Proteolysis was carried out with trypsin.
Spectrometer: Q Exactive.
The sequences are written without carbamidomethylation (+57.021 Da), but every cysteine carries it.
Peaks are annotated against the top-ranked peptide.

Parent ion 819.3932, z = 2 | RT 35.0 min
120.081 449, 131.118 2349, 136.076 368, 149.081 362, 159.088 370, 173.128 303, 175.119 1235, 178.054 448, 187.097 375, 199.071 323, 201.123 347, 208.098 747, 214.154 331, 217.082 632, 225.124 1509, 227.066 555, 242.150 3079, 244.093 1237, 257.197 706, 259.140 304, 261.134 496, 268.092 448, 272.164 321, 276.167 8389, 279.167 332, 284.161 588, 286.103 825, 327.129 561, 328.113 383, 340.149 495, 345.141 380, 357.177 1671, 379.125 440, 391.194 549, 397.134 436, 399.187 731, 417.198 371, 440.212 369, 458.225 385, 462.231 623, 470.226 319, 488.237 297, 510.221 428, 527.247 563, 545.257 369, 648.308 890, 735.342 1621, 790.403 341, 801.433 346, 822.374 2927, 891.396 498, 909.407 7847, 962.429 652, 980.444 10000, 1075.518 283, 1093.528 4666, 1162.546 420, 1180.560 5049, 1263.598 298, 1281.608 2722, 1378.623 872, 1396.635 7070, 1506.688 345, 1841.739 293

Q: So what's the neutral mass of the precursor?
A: 1636.772 Da, from (m/z − 1.00728) × 2.

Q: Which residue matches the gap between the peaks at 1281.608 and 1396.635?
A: Here the gap is 115.027, a match for aspartate (D) with its residue mass of 115.027.

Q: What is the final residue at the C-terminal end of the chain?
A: Arginine, symbol R.

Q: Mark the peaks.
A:
| m/z | ion |
|---|---|
| 175.119 | y1 |
| 276.167 | y2 |
| 391.194 | y3 |
| 462.231 | y4 |
| 648.308 | y5 |
| 735.342 | y6 |
| 822.374 | y7 |
| 909.407 | y8 |
| 980.444 | y9 |
| 1093.528 | y10 |
| 1180.560 | y11 |
| 1281.608 | y12 |
| 1396.635 | y13 |
| 242.150 | b2 |
| 357.177 | b3 |
| 458.225 | b4 |
| 545.257 | b5 |
| 259.140 | y2-NH3 |
| 891.396 | y8-H2O |
| 962.429 | y9-H2O |
| 1075.518 | y10-H2O |
| 1162.546 | y11-H2O |
| 1263.598 | y12-H2O |
| 1378.623 | y13-H2O |
| 1506.688 | y14-H2O |
| 225.124 | b2-NH3 |
| 340.149 | b3-NH3 |
| 440.212 | b4-H2O |
| 527.247 | b5-H2O |
| 214.154 | a2 |
| 173.128 | internal SL-CO |
| 199.071 | internal DT-H2O |
| 201.123 | internal SL |
| 217.082 | internal DT |
| 244.093 | internal QD |
| 327.129 | internal QDT-H2O |
| 345.141 | internal QDT |
| 417.198 | internal DTSL |

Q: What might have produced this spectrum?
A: LQDTSLASSSWADTR (near certain)

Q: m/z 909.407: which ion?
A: It is y8 at m/z 909.407: the last 8 residues (SSSWADTR), charge 1+.

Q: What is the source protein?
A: Gamma-tubulin complex component (LOC112288988, A0A2K1JW52, Physcomitrium patens), residues 599 to 613.